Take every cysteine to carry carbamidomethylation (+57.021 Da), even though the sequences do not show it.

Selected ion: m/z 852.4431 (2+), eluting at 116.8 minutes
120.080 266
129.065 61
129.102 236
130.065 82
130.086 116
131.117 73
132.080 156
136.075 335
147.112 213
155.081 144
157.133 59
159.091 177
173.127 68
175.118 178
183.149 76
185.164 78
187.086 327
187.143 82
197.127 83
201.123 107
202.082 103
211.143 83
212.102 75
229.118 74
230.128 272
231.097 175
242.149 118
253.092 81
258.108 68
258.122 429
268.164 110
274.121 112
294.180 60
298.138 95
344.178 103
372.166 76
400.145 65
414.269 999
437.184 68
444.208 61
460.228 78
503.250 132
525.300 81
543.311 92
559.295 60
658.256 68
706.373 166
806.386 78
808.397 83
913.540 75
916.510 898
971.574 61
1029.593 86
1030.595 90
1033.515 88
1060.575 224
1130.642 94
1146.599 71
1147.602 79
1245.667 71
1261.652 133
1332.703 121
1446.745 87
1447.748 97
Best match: AWNSDTLPIYEPGLK
Confidence in the match: fairly confident
Molecular formula: C79H118N18O24; Calculated monoisotopic mass: 1702.8566 Da; Source protein: UDP-glucose 6-dehydrogenase (UGDH, A0A671TG35); Taxon: Sparus aurata; Neutral mass: 1702.872 Da
Assigned peaks:
y1-H2O	129.102
y1-NH3	130.086
Imm-Y	136.075
y1	147.112
internal-PG	155.081
Imm-W	159.091
internal-LP-CO	183.149
internal-NS	202.082
internal-LP	211.143
a2	230.128
b2	258.122
internal-PGL	268.164
b3	372.166
y4	414.269
internal-PIYE	503.250
y5-H2O	525.300
y5	543.311
y6	706.373
y14-NH3²⁺	808.397
y8	916.510
y9	1029.593
y9 iso1	1030.595
y10	1130.642
y11	1245.667
y12	1332.703
y13	1446.745
y13 iso1	1447.748

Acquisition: The sample was sourced from Sparus aurata. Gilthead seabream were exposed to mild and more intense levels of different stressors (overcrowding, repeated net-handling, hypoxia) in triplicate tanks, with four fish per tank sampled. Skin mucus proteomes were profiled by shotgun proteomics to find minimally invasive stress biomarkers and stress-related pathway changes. Digest: trypsin. What were the spectra measured on? Q Exactive.